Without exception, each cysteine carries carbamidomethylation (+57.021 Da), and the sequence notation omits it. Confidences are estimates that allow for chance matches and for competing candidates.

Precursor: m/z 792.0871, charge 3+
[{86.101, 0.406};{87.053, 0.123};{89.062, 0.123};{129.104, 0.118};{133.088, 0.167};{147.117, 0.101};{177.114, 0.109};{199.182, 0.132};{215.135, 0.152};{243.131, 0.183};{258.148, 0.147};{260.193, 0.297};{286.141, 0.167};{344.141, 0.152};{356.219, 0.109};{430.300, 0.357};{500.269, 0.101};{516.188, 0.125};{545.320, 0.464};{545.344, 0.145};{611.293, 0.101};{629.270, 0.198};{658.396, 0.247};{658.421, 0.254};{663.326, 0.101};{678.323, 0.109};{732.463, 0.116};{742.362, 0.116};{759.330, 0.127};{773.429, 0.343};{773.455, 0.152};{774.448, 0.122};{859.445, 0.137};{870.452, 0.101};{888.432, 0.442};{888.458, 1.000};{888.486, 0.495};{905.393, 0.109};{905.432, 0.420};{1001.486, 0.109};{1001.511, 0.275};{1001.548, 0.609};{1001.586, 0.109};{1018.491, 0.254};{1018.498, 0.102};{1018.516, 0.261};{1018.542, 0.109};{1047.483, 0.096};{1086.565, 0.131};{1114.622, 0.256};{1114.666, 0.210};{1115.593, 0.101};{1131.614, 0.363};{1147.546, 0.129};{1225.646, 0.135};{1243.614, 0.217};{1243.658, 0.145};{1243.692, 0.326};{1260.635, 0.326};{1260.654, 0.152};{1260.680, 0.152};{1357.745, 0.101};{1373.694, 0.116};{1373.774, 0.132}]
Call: IKEEYQNLLELIDDLN[Deamidated]GILK 50% / IKEEYQNLLEIIDDLN[Deamidated]GILK 50%
Neutral mass: 2373.239 Da
Peaks accounted for for the leading candidate: 177.114 (b3-H2O(2+)); 243.131 (int(LE)); 260.193 (y2); 344.141 (int(IDD)); 356.219 (int(LLE)); 430.300 (y4); 500.269 (b4); 545.320 (y5); 658.421 (y6); 663.326 (b5); 773.429 (y7); 870.452 (y8-H2O); 888.458 (y8); 905.432 (b7); 1001.486 (b8-NH3); 1001.511 (b17(2+)); 1001.548 (y9); 1018.516 (b8); 1114.622 (y10); 1131.614 (b9); 1225.646 (y11-H2O); 1243.614 (b10-NH3); 1243.692 (y11); 1260.654 (b10)

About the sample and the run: Sample conditions: organism: Helicobacter pylori. The protease here was trypsin.